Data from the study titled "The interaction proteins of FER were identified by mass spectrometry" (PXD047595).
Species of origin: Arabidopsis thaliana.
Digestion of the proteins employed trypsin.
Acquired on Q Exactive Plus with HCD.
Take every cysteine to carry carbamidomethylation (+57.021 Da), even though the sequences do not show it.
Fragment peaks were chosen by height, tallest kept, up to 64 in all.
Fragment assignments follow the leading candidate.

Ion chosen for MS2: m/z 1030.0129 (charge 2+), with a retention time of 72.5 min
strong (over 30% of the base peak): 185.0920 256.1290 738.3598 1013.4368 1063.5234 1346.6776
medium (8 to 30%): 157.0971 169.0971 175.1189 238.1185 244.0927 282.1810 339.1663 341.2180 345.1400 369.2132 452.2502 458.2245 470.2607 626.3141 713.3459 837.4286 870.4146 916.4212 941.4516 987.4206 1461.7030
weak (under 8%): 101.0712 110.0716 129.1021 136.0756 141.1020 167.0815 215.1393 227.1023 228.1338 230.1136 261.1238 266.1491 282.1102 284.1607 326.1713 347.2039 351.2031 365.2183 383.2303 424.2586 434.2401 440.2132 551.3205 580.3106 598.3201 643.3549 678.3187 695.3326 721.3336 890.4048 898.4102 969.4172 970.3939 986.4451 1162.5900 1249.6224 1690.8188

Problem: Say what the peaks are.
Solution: 175.1189 is y1 +R, 347.2039 is y3 +TA, 738.3598 is y6 +PYM, 837.4286 is y7 +V, 1063.5234 is y9 +PE, 1162.5900 is y10 +V, 1249.6224 is y11 +S, 1346.6776 is y12 +P, 1461.7030 is y13 +D, 1690.8188 is y15 +TQ, 185.0920 is b2 +SP, 256.1290 is b3 +A, 369.2132 is b4 +L, 470.2607 is b5 +T, 598.3201 is b6 +Q, 713.3459 is b7 +D, 721.3336 is y6-NH3, 167.0815 is b2-H2O, 238.1185 is b3-H2O, 351.2031 is b4-H2O, 452.2502 is b5-H2O, 580.3106 is b6-H2O, 695.3326 is b7-H2O, 157.0971 is a2, 228.1338 is a3, 341.2180 is a4, 141.1020 is internal-PA-CO, 169.0971 is internal-PA, 215.1393 is internal-LT, 227.1023 is internal-PE, 230.1136 is internal-TQ, 244.0927 is internal-QD, 261.1238 is internal-PY, 266.1491 is internal-PSV-H2O, 282.1810 is internal-PAL, 284.1607 is internal-PSV, 326.1713 is internal-VPE, 345.1400 is internal-TQD, 383.2303 is internal-PALT, 458.2245 is internal-LTQD, 626.3141 is internal-PALTQD, 101.0712 is Q immonium, 136.0756 is Y immonium

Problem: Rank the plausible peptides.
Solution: SPALTQDPSVPEVPYMTAR (99%)

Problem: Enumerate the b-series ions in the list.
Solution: b2, b3, b4, b5, b6 and b7.

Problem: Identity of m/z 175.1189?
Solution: m/z 175.1189: y1, the last residue (R), charge 1+.

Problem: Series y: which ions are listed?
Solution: y1, y3, y6, y7, y9, y10, y11, y12, y13 and y15.

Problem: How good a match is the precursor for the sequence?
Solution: From the calculated m/z, 1030.0119, an error of +1.0 ppm follows.